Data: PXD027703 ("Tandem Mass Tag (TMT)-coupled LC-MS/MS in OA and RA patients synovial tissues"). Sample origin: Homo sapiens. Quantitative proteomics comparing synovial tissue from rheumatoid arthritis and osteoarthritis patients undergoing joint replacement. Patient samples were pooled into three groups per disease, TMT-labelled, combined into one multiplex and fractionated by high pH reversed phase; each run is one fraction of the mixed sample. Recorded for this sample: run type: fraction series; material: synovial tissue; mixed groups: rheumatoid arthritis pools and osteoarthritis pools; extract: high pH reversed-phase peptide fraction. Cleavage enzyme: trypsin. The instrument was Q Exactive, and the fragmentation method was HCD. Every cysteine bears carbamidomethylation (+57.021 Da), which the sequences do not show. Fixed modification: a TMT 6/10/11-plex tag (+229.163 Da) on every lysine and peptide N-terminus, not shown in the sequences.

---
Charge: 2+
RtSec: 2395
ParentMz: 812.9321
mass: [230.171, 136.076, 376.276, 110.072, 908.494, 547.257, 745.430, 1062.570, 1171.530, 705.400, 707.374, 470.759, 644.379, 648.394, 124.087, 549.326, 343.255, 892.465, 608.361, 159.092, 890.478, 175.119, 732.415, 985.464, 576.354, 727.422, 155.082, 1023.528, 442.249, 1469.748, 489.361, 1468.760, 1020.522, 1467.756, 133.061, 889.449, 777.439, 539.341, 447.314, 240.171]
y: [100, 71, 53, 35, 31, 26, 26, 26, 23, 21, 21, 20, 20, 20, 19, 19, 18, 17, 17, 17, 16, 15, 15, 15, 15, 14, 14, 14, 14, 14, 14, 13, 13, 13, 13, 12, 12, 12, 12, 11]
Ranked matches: {"GISDGTEYWIVR": "60%", "other": "40%"}
Observed mass: 1623.850 Da
Peak labels: cleaved tag at 230.17, imm(Y) at 136.08, imm(W) at 159.09, y1 at 175.12, y8 at 1023.53, b7 at 889.45